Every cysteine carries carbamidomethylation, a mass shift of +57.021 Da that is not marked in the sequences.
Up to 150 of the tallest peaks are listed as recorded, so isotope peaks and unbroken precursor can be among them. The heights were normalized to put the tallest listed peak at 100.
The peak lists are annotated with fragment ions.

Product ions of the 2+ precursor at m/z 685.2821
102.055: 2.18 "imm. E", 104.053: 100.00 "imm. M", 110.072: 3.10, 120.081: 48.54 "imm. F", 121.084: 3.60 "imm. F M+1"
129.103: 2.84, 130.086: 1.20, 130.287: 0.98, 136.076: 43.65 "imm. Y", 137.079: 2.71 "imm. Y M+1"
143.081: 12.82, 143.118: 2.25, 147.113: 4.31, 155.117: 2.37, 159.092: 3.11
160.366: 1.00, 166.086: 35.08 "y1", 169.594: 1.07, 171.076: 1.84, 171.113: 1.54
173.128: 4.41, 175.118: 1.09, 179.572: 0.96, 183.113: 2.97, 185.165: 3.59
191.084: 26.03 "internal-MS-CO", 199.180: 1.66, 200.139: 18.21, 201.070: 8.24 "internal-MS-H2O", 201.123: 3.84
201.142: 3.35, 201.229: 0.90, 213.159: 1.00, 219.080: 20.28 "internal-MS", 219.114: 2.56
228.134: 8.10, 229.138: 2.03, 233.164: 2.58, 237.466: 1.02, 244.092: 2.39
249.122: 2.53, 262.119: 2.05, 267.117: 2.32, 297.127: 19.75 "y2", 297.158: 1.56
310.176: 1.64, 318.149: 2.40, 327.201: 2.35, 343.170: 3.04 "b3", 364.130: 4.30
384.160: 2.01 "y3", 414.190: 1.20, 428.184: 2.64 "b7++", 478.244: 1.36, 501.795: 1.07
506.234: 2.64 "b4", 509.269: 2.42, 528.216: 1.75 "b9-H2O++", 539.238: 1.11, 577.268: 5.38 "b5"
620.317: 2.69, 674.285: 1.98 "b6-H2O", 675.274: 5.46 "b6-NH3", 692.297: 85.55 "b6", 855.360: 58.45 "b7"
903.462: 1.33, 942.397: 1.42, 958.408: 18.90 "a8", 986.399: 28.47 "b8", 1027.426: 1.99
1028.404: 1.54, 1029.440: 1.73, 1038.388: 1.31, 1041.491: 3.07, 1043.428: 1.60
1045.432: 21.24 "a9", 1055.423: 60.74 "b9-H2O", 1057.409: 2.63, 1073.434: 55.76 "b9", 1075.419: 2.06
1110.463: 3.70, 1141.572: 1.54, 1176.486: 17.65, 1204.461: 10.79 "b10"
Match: RGEYADYMSMF
Match probability: 99%
Modifications: none
Formula: C60H84N14O19S2
Monoisotopic mass: 1368.5479 Da
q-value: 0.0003

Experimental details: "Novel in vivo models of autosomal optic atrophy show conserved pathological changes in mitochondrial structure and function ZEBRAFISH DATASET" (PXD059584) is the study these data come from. This sample is of Danio rerio origin. Sample conditions: material: larval heads. Enzyme: trypsin. Measured on Q Exactive. Fragment peaks have been charge-reduced to 1+ wherever their charge could be determined.